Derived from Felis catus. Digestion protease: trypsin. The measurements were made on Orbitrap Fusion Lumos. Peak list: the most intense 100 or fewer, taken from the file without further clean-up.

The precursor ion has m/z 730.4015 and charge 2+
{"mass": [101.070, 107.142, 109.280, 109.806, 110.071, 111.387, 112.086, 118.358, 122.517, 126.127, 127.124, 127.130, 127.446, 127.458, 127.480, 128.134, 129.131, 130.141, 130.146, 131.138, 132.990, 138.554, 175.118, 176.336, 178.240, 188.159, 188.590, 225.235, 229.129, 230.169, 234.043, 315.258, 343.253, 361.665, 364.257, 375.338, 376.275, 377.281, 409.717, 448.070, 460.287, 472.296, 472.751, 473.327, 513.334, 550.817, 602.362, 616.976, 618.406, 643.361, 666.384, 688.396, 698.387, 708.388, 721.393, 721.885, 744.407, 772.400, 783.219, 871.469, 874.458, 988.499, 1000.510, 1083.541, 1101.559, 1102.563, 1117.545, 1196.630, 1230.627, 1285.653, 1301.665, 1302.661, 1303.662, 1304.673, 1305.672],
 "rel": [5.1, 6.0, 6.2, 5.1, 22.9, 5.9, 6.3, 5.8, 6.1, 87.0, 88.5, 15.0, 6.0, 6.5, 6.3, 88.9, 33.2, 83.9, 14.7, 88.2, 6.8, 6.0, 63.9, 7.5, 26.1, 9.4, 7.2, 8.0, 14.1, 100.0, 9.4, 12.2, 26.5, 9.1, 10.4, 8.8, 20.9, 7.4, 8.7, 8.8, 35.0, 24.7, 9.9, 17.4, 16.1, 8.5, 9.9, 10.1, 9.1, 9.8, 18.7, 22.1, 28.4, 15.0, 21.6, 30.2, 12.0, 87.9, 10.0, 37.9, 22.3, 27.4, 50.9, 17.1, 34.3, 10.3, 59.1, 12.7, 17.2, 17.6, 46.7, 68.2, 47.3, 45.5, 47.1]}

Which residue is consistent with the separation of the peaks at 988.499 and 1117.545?
For a gap of 129.046, the match is glutamate (E), with residue mass 129.043.

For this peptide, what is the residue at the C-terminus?
Arginine, R.

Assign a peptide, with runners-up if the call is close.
{"(tmt)-LENGEVETIAR": "near certain, 99%"}

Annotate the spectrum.
112.086 (imm(R-NH3)), 126.127 (tag reporter), 127.124 (tag reporter), 127.130 (tag reporter), 128.134 (tag reporter), 129.131 (tag reporter), 130.141 (tag reporter), 130.146 (tag reporter), 131.138 (tag reporter), 175.118 (y1), 229.129 (y2-NH3), 230.169 (cleaved tag), 315.258 (a1), 343.253 (b1), 460.287 (y4), 472.296 (b2), 643.361 (b4), 688.396 (y6), 721.393 (precursor-H2O²⁺), 721.885 (precursor-NH3²⁺), 744.407 (a5), 772.400 (b5), 871.469 (b6), 874.458 (y8), 988.499 (y9), 1000.510 (b7), 1083.541 (b8-H2O), 1101.559 (b8), 1102.563 (b8 iso1), 1117.545 (y10), 1196.630 (b9-H2O)

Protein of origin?
Adipocyte plasma membrane-associated protein (APMAP, A0ABI7VY13), residues 195 to 205.